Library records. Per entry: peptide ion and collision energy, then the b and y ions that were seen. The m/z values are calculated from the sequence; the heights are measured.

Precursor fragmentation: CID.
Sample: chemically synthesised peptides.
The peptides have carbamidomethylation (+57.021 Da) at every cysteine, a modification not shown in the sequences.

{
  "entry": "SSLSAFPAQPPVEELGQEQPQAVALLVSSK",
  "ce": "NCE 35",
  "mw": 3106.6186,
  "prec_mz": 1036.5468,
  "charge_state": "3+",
  "ions": {"1995.966": [1, "b19"], "1926.018": [1, "y18"], "1867.907": [1, "b18"], "1796.975": [1, "y17"], "1738.865": [1, "b17"], "1667.933": [1, "y16"], "1610.806": [1, "b16"], "1554.849": [1, "y15"], "1553.785": [1, "b15"], "1497.827": [2, "y14"], "1467.285": [3, "y28++"], "1440.701": [3, "b14"], "1410.743": [3, "y27++"], "1369.769": [2, "y13"], "1367.227": [2, "y26++"], "1331.708": [11, "y25++"], "1311.658": [2, "b13"], "1258.174": [44, "y24++"], "1240.726": [6, "y12"], "1209.647": [3, "y23++"], "1182.615": [1, "b12"], "1174.129": [6, "y22++"], "1112.667": [17, "y11"], "1110.099": [100, "y21++"], "1083.547": [1, "b11"], "1061.573": [2, "y20++"], "1015.615": [6, "y10"], "986.494": [3, "b10"], "963.513": [4, "y18++"], "898.991": [3, "y17++"], "889.441": [27, "b9"], "887.556": [4, "y9"], "834.470": [4, "y16++"], "816.519": [3, "y8"], "777.928": [2, "y15++"], "761.383": [3, "b8"], "749.417": [2, "y14++"], "717.451": [5, "y7"], "690.346": [1, "b7"], "685.388": [2, "y13++"], "646.413": [2, "y6"], "620.867": [2, "y12++"], "593.293": [4, "b6"], "556.837": [2, "y11++"], "533.329": [2, "y5"], "508.311": [2, "y10++"], "446.225": [1, "b5"], "444.282": [2, "y9++"], "420.245": [2, "y4"], "408.763": [1, "y8++"], "375.187": [1, "b4"], "359.229": [1, "y7++"], "321.177": [1, "y3"]}
}

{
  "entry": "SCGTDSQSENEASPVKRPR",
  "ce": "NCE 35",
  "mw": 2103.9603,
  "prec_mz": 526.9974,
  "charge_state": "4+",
  "ions": {"1266.454": [1, "b12"], "1195.417": [1, "b11"], "1066.374": [1, "b10"], "1009.471": [1, "y18++"], "952.331": [1, "b9"], "917.405": [1, "b17++"], "910.558": [1, "y8"], "900.945": [1, "y16++"], "850.422": [1, "y15++"], "839.521": [1, "y7"], "839.355": [1, "b16++"], "823.289": [1, "b8"], "792.908": [1, "y14++"], "752.489": [1, "y6"], "749.392": [1, "y13++"], "736.257": [4, "b7"], "685.363": [12, "y12++"], "673.317": [1, "y18+++"], "655.436": [1, "y5"], "644.290": [1, "b18+++"], "641.847": [9, "y11++"], "619.973": [100, "y17+++"], "611.939": [1, "b17+++"], "608.198": [7, "b6"], "600.966": [4, "y16+++"], "577.325": [20, "y10++"], "567.283": [3, "y15+++"], "556.368": [1, "y4"], "521.166": [3, "b5"], "520.304": [5, "y9++"], "499.930": [2, "y13+++"], "457.244": [11, "y12+++"], "455.783": [18, "y8++"], "428.273": [1, "y3"], "428.234": [1, "y11+++"], "420.264": [3, "y7++"], "406.139": [1, "b4"], "385.219": [4, "y10+++"], "376.748": [1, "y6++"], "347.205": [1, "y9+++"], "328.222": [1, "y5++"], "305.091": [1, "b3"], "304.191": [1, "y8+++"], "280.512": [1, "y7+++"], "278.688": [1, "y4++"], "272.172": [1, "y2"], "251.501": [1, "y6+++"], "248.070": [8, "b2"], "219.150": [1, "y5+++"], "175.119": [1, "y1"]}
}

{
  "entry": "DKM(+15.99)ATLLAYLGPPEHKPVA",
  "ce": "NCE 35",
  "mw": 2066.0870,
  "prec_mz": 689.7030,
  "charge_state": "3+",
  "ions": {"1516.772": [1, "b14"], "1504.852": [1, "y14"], "1391.768": [2, "y13"], "1290.676": [1, "b12"], "1278.684": [3, "y12"], "1207.647": [6, "y11"], "1193.623": [27, "b11"], "1136.602": [18, "b10"], "1044.584": [15, "y10"], "1023.518": [35, "b9"], "989.527": [3, "b18++"], "976.537": [1, "y18++"], "931.500": [100, "y9"], "912.490": [84, "y17++"], "891.466": [45, "b16++"], "874.478": [97, "y8"], "860.455": [38, "b8"], "838.972": [56, "y16++"], "827.419": [15, "b15++"], "803.454": [24, "y15++"], "789.417": [14, "b7"], "777.425": [26, "y7"], "752.930": [19, "y14++"], "696.388": [4, "y13++"], "680.373": [18, "y6"], "676.333": [10, "b6"], "645.842": [22, "b12++"], "639.846": [28, "y12++"], "604.327": [19, "y11++"], "597.315": [12, "b11++"], "568.805": [9, "b10++"], "563.249": [5, "b5"], "551.330": [11, "y5"], "522.795": [23, "y10++"], "512.263": [18, "b9++"], "466.253": [59, "y9++"], "462.202": [7, "b4"], "437.743": [97, "y8++"], "430.731": [4, "b8++"], "414.271": [10, "y4"], "395.212": [1, "b7++"], "391.165": [4, "b3"], "389.216": [6, "y7++"], "286.176": [18, "y3"], "282.128": [1, "b5++"], "276.169": [3, "y5++"], "244.129": [8, "b2"]}
}

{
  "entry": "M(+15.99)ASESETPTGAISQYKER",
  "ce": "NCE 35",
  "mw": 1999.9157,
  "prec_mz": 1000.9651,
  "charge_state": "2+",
  "ions": {"1826.811": [2, "b17"], "1782.850": [1, "y16"], "1697.769": [2, "b16"], "1695.818": [1, "y15"], "1569.674": [2, "b15"], "1566.776": [8, "y14"], "1479.744": [7, "y13"], "1406.610": [1, "b14"], "1350.701": [34, "y12"], "1278.552": [1, "b13"], "1249.654": [100, "y11"], "1191.520": [4, "b12"], "1152.601": [4, "y10"], "1078.436": [4, "b11"], "1051.553": [17, "y9"], "1007.399": [1, "b10"], "994.532": [6, "y8"], "950.377": [4, "b9"], "927.447": [6, "y17++"], "923.495": [21, "y7"], "913.909": [4, "b17++"], "849.388": [7, "b16++"], "849.329": [7, "b8"], "810.410": [40, "y6"], "783.892": [24, "y14++"], "752.277": [7, "b7"], "740.376": [4, "y13++"], "723.378": [9, "y5"], "675.854": [10, "y12++"], "651.229": [4, "b6"], "625.330": [9, "y11++"], "595.320": [14, "y4"], "526.280": [2, "y9++"], "435.154": [3, "b4"], "432.257": [5, "y3"], "306.112": [1, "b3"], "304.162": [3, "y2"]}
}

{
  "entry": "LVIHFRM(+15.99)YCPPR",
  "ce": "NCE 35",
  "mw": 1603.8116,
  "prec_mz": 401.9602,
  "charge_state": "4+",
  "ions": {"839.354": [1, "y6"], "746.371": [1, "y11++"], "696.837": [1, "y10++"], "692.318": [1, "y5"], "667.331": [1, "b10++"], "640.295": [9, "y9++"], "618.804": [7, "b9++"], "610.371": [1, "b5"], "571.765": [22, "y8++"], "538.789": [5, "b8++"], "529.255": [7, "y4"], "498.231": [100, "y7++"], "497.916": [100, "y11+++"], "463.303": [2, "b4"], "457.257": [2, "b7++"], "445.223": [1, "b10+++"], "427.199": [22, "y9+++"], "412.872": [4, "b9+++"], "381.513": [5, "y8+++"], "369.224": [46, "y3"], "359.529": [2, "b8+++"], "332.490": [1, "y7+++"], "326.244": [1, "b3"], "305.689": [1, "b5++"], "305.174": [1, "b7+++"], "272.172": [9, "y2"], "265.131": [1, "y4++"], "256.162": [1, "b6+++"], "232.155": [3, "b4++"], "213.160": [17, "b2"], "185.116": [37, "y3++"], "175.119": [8, "y1"]}
}

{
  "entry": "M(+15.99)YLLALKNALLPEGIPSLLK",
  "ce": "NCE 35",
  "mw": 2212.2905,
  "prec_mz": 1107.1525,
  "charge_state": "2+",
  "ions": {"1954.108": [1, "b18"], "1903.199": [1, "y18"], "1841.024": [1, "b17"], "1790.115": [2, "y17"], "1753.992": [1, "b16"], "1677.031": [6, "y16"], "1656.939": [14, "b15"], "1605.994": [7, "y15"], "1543.855": [1, "b14"], "1492.910": [14, "y14"], "1486.834": [4, "b13"], "1364.815": [27, "y13"], "1357.791": [5, "b12"], "1260.738": [36, "b11"], "1250.772": [14, "y12"], "1179.735": [16, "y11"], "1147.654": [9, "b10"], "1066.651": [44, "y10"], "1034.570": [17, "b9"], "1034.100": [5, "b19++"], "1033.635": [5, "y19++"], "977.558": [3, "b18++"], "963.533": [3, "b8"], "953.567": [100, "y9"], "895.561": [4, "y17++"], "877.500": [1, "b16++"], "856.514": [2, "y8"], "849.490": [3, "b7"], "828.973": [2, "b15++"], "803.501": [2, "y15++"], "772.431": [2, "b14++"], "746.958": [1, "y14++"], "727.471": [11, "y7"], "721.395": [10, "b6"], "679.399": [1, "b12++"], "670.450": [3, "y6"], "608.311": [9, "b5"], "590.371": [1, "y11++"], "574.331": [2, "b10++"], "557.366": [31, "y5"], "537.274": [2, "b4"], "460.313": [1, "y4"], "424.190": [6, "b3"], "373.281": [1, "y3"], "311.106": [1, "b2"]}
}

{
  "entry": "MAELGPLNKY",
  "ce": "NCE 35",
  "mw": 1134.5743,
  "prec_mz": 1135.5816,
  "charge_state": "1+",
  "ions": {"1004.541": [8, "y9"], "954.508": [40, "b9"], "933.504": [35, "y8"], "826.413": [39, "b8"], "804.461": [100, "y7"], "712.370": [20, "b7"], "691.377": [81, "y6"], "634.356": [65, "y5"], "599.286": [13, "b6"], "537.303": [2, "y4"], "502.233": [9, "b5"], "445.212": [4, "b4"], "424.219": [3, "y3"], "332.127": [1, "b3"]}
}